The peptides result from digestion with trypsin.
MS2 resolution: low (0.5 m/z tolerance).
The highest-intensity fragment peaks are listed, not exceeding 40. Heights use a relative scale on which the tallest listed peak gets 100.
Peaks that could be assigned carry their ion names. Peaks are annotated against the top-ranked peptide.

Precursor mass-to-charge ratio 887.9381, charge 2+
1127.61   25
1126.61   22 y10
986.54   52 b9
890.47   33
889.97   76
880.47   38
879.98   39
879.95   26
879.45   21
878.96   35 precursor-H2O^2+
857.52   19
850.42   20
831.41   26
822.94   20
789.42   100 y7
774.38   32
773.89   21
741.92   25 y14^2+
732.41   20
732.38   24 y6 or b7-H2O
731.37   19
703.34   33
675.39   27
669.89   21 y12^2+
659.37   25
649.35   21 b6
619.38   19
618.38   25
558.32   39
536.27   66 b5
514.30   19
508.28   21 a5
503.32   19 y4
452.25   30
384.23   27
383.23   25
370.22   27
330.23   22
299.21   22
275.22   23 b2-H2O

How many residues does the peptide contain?
The peptide has 16 residues.

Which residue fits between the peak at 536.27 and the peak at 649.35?
gap=113.08; residue=leucine or isoleucine (L/I); residue mass=113.08

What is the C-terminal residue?
Arginine, symbol R.

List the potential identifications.
EYSGVITHVGDNLTNR
Estimated confidence: very strong, 99%

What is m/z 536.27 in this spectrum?
The annotation at m/z 536.27 is b5, which stands for the first 5 residues (EYSGV), charge 1+.

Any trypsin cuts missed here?
No, none.

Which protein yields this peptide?
Protein AST2 (AST2, P39945), residues 112 to 127.